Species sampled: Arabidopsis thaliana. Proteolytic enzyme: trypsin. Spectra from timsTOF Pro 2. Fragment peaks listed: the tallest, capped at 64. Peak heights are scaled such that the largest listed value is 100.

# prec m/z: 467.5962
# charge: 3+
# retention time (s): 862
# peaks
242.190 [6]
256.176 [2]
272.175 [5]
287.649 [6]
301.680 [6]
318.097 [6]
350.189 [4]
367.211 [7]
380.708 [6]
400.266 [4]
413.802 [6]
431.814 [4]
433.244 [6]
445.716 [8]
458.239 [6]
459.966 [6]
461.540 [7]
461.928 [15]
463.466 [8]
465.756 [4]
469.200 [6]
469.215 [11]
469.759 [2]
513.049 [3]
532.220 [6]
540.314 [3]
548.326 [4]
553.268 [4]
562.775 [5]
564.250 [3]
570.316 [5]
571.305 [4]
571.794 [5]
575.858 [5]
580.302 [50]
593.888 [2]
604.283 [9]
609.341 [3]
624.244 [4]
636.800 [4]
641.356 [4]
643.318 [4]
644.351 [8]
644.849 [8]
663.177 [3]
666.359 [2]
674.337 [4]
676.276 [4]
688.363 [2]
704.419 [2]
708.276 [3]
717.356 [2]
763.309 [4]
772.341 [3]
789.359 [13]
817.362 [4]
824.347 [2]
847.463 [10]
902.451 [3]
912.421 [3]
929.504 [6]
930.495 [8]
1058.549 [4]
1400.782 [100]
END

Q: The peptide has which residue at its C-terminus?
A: R, arginine.

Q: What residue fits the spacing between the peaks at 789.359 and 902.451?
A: gap=113.092; residue=leucine or isoleucine (L/I); residue mass=113.084

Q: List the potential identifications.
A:
  LKTESDDLVKPR [99%]

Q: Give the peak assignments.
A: b2 at 242.190, y2 at 272.175, y3 at 400.266, precursor-NH3^3+ at 461.928, y10-H2O^2+ at 571.305, y10-NH3^2+ at 571.794, y10^2+ at 580.302, y11^2+ at 644.351, y11^2+ M+1 at 644.849, b6 at 674.337, b7-NH3 at 772.341, b7 at 789.359, b8 at 902.451, y8 at 929.504, y9 at 1058.549, precursor at 1400.782

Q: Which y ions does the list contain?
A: y2, y3, y8, y9, y10 and y11.

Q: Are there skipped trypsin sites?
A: 1 left uncut: after K2.